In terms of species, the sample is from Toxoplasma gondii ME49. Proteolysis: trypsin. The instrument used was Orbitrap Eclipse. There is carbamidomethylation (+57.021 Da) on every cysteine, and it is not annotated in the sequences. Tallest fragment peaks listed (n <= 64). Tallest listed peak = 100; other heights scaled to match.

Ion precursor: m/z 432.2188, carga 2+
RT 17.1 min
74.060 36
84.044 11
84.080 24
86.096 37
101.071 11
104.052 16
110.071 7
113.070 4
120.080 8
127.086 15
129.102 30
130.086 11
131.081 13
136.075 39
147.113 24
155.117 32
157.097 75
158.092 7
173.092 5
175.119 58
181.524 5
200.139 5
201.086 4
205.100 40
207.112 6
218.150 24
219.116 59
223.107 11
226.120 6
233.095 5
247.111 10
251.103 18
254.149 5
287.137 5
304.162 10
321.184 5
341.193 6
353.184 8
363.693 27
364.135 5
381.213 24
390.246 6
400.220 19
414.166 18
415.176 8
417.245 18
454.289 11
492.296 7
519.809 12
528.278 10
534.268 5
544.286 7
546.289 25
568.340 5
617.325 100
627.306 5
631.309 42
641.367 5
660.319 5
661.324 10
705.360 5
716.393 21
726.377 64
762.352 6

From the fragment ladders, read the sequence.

For the precursor at m/z 432.2188 in charge state 2+, the neutral mass is 862.423 Da.

y ions in order from the C-terminus, measured from water plus a proton (19.018):
y1 175.119: +156.101 = R
y2 304.162: +129.043 = E
y3 417.245: +113.083 = L/I
y4 546.289: +129.044 = E
y5 617.325: +71.036 = A
y6 716.393: +99.068 = V
MH+ minus the last y ion: 147.04 = M(+15.99)

The peptide comes out as M[Oxidation]VAELER, calculated mass 862.422 Da. Note that the steps do not separate L from I.

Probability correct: 99%
Explained peaks: y_5 at 617.325; a_2 at 219.116; y_1 at 175.119; immonium L/I at 86.096; y_4 at 546.289; y_6 at 716.393; y_3-NH3 at 400.220; y_3 at 417.245; immonium M at 104.052; immonium E-H2O at 84.044; b_2 at 247.111; y_2 at 304.162; y_4-H2O at 528.278; y_1-NH3 at 158.092; y_2-NH3 at 287.137; b_3-CH4SO at 254.149